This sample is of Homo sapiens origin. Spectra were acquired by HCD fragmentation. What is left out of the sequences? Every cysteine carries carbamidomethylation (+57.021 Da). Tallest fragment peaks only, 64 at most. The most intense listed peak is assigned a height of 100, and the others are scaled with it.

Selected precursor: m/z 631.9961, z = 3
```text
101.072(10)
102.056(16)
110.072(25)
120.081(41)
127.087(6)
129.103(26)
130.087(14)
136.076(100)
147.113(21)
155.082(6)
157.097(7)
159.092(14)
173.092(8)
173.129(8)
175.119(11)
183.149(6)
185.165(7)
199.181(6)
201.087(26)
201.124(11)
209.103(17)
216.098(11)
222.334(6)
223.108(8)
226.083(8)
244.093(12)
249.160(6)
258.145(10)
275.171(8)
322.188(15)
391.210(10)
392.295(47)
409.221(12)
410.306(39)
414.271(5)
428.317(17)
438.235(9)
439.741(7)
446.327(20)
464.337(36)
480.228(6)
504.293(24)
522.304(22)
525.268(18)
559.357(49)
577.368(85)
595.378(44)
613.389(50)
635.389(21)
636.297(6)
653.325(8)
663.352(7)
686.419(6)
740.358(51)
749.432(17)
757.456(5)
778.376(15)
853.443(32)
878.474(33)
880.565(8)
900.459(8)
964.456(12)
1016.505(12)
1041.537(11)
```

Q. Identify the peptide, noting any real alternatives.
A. AHLSIINEYLSQSYQK (99%)

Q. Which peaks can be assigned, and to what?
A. 101.072 immonium Q, 102.056 immonium E, 110.072 immonium H, 129.103 y1-H2O, 130.087 y1-NH3, 136.076 immonium Y, 147.113 y1, 173.129 int LS-CO, 201.124 int LS, 209.103 b2, 216.098 int SQ, 226.083 int NE-H2O, 244.093 int NE, 258.145 y2-NH3, 275.171 y2, 322.188 b3, 391.210 b4-H2O, 409.221 b4, 438.235 y3, 439.741 b8++, 504.293 b5-H2O, 522.304 b5, 525.268 y4, 635.389 b6, 636.297 y5-NH3, 653.325 y5, 740.358 y6, 749.432 b7, 853.443 y7, 878.474 b8, 1016.505 y8, 1041.537 b9